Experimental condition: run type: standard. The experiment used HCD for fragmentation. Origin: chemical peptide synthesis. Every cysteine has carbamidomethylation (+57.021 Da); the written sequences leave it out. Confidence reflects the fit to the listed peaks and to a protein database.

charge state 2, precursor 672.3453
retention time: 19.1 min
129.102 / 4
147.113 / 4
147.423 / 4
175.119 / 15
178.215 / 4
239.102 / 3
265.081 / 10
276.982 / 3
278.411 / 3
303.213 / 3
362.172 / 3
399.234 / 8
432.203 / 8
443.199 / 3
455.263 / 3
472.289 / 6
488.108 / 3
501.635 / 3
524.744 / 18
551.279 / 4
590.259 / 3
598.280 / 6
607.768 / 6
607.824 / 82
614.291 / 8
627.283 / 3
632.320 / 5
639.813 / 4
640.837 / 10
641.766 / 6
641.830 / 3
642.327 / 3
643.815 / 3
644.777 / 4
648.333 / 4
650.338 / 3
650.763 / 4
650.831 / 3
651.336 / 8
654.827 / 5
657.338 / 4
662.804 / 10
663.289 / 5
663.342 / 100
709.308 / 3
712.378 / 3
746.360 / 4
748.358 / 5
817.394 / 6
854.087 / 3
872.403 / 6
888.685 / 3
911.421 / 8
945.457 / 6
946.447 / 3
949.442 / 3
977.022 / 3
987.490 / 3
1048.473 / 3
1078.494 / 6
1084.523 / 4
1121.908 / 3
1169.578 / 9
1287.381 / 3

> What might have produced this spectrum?
ELRQANCPSLR (99%)

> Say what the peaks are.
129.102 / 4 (?)
147.113 / 4 (?)
147.423 / 4 (?)
175.119 / 15 (y1)
178.215 / 4 (?)
239.102 / 3 (?)
265.081 / 10 (?)
276.982 / 3 (?)
278.411 / 3 (?)
303.213 / 3 (?)
362.172 / 3 (?)
399.234 / 8 (b3)
432.203 / 8 (?)
443.199 / 3 (?)
455.263 / 3 (y4-NH3)
472.289 / 6 (y4)
488.108 / 3 (?)
501.635 / 3 (?)
524.744 / 18 (?)
551.279 / 4 (y9++)
590.259 / 3 (?)
598.280 / 6 (?)
607.768 / 6 (?)
607.824 / 82 (y10++)
614.291 / 8 (?)
627.283 / 3 (?)
632.320 / 5 (y5)
639.813 / 4 (?)
640.837 / 10 (?)
641.766 / 6 (?)
641.830 / 3 (?)
642.327 / 3 (?)
643.815 / 3 (?)
644.777 / 4 (?)
648.333 / 4 (?)
650.338 / 3 (?)
650.763 / 4 (?)
650.831 / 3 (?)
651.336 / 8 (?)
654.827 / 5 (?)
657.338 / 4 (?)
662.804 / 10 (?)
663.289 / 5 (?)
663.342 / 100 (precursor-H2O++)
709.308 / 3 (?)
712.378 / 3 (b6)
746.360 / 4 (y6)
748.358 / 5 (?)
817.394 / 6 (y7)
854.087 / 3 (?)
872.403 / 6 (b7)
888.685 / 3 (?)
911.421 / 8 (?)
945.457 / 6 (y8)
946.447 / 3 (?)
949.442 / 3 (?)
977.022 / 3 (?)
987.490 / 3 (?)
1048.473 / 3 (?)
1078.494 / 6 (?)
1084.523 / 4 (y9-NH3)
1121.908 / 3 (?)
1169.578 / 9 (b10)
1287.381 / 3 (?)

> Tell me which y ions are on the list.
y1, y4, y5, y6, y7, y8, y9 and y10.

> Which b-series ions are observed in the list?
b3, b6, b7 and b10.